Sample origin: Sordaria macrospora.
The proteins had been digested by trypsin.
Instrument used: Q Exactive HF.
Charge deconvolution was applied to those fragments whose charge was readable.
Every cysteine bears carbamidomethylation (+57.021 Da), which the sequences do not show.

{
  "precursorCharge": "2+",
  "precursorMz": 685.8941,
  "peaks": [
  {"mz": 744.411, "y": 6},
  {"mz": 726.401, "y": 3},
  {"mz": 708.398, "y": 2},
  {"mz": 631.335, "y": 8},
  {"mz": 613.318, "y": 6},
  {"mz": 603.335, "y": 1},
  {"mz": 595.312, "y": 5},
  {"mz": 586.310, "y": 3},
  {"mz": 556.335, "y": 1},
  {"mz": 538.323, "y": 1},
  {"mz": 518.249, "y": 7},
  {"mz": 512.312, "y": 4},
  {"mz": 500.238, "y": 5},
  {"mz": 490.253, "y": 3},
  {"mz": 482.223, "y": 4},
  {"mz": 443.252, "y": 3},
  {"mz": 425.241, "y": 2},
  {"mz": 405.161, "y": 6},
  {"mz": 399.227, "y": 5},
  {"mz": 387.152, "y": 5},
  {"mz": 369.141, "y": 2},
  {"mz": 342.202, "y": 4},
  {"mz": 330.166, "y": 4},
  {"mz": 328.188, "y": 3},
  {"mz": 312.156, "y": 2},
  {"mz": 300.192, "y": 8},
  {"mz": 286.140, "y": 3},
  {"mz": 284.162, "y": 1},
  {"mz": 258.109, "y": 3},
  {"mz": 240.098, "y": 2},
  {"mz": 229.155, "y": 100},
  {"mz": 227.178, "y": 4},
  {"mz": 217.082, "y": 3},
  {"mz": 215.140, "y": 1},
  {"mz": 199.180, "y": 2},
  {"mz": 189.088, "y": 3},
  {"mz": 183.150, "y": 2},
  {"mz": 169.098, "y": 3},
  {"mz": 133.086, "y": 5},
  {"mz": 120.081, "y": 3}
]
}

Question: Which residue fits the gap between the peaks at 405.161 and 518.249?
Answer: Difference 113.088, in line with leucine or isoleucine (L/I) (residue mass 113.084).

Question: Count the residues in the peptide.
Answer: The peptide is 13 residues long.

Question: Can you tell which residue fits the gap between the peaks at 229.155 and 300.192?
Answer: The match is alanine (A): gap 71.037, residue mass 71.037.

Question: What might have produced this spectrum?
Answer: STSEILLLDVAPL (very high, 99%)

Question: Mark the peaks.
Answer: {"229.155": "y2", "300.192": "y3", "189.088": "b2", "405.161": "b4", "518.249": "b5", "631.335": "b6", "744.411": "b7", "258.109": "b3-H2O", "387.152": "b4-H2O", "500.238": "b5-H2O", "613.318": "b6-H2O", "726.401": "b7-H2O", "490.253": "a5", "603.335": "a6", "169.098": "internal AP", "199.180": "internal IL-CO", "217.082": "internal SE", "227.178": "internal IL", "286.140": "internal DVA", "312.156": "internal SEI-H2O", "328.188": "internal LDV", "330.166": "internal SEI", "342.202": "internal LLD", "399.227": "internal LDVA", "443.252": "internal SEIL"}

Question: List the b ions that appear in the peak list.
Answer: b2, b4, b5, b6 and b7.

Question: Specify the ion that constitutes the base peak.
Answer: m/z 229.155, ion y2, the last 2 residues (PL), charge 1+.

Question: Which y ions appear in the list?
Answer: y2 and y3.

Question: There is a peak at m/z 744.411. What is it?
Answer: What appears at m/z 744.411 is b7, namely the first 7 residues (STSEILL), charge 1+.